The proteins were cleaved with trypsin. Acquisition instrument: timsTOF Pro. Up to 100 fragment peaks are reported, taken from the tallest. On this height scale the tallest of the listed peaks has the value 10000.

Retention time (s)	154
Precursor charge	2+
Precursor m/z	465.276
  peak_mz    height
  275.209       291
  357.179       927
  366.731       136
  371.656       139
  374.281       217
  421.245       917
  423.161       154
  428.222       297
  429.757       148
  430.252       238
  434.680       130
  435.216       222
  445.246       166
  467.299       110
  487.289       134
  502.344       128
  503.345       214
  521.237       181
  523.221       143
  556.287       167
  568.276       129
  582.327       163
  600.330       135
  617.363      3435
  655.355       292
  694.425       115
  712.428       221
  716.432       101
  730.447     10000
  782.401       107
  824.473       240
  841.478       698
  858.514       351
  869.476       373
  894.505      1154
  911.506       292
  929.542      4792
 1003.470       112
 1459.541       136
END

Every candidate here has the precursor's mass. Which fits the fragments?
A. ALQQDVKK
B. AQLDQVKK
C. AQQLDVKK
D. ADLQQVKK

B, which is AQLDQVKK. Per candidate, the matched b and y ions number 5 for A, 8 for B, 5 for C and 6 for D.

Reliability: high, 99%
Fragment annotation:
- 275.209: y2
- 357.179: int(QLD)
- 374.281: y3
- 421.245: y7-NH3^2
- 428.222: b4
- 429.757: y7^2
- 502.344: y4
- 556.287: b5
- 600.330: y5-NH3
- 617.363: y5
- 655.355: b6
- 712.428: y6-H2O
- 730.447: y6
- 841.478: y7-NH3
- 858.514: y7